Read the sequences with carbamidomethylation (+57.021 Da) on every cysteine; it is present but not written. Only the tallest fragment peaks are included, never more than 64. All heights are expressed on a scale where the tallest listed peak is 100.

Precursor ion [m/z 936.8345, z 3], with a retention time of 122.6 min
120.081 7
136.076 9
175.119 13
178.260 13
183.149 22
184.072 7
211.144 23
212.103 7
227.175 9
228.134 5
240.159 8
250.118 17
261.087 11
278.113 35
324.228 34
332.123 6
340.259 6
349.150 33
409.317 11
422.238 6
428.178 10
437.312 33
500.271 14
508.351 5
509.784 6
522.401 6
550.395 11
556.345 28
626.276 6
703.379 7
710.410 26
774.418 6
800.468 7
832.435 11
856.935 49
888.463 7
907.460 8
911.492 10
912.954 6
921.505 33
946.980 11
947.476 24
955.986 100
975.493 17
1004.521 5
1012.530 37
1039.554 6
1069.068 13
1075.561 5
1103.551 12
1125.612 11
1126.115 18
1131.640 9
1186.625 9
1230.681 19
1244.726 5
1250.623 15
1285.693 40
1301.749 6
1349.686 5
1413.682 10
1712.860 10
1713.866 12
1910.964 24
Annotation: {"175.119": "y1 +R", "832.435": "y6", "1075.561": "y8 +KD", "1285.693": "y10 +PI", "1712.860": "y14", "856.935": "y14²⁺", "907.460": "y15²⁺ +T", "1910.964": "y16 +P", "955.986": "y16²⁺", "1012.530": "y17²⁺ +L", "1069.068": "y18²⁺ +L", "1125.612": "y19²⁺ +L", "1230.681": "y21²⁺ +PI", "278.113": "b2 +NY", "349.150": "b3 +A", "946.980": "y16-H2O²⁺", "261.087": "b2-NH3", "332.123": "b3-NH3", "250.118": "a2", "183.149": "int. PI-CO", "211.144": "int. PI", "227.175": "int. IL", "324.228": "int. PIL", "340.259": "int. ILL", "428.178": "int. PTND", "437.312": "int. PILL", "550.395": "int. PILLL", "626.276": "int. PTPTND", "120.081": "imm F", "136.076": "imm Y", "947.476": "y16-H2O²⁺+i", "1126.115": "y19²⁺+i", "1713.866": "y14+i"}
Hits:
- NYAPILLLPTPTNDPIKDAFYLYR | 99%
Modifications: none
Molecular formula: C134H202N30O36
Matched intensity: 68%
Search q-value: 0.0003
Source protein: SAGA complex/NuA4 acetyltransferase complex subunit TRA1 (TRA1, P38811)
Protein positions: 565-588
Protein's organism: Saccharomyces cerevisiae
Observed mass: 2807.482 Da

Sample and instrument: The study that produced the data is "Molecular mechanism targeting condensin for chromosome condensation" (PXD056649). Taxon: Saccharomyces cerevisiae. Sample details: material: recombinant full-length Sgo1 with condensin holo-complex; treatment: BS3 crosslinking; extract: gel band, GluC then trypsin digest. Proteins were cut into peptides with trypsin. Recorded on Orbitrap Fusion Lumos.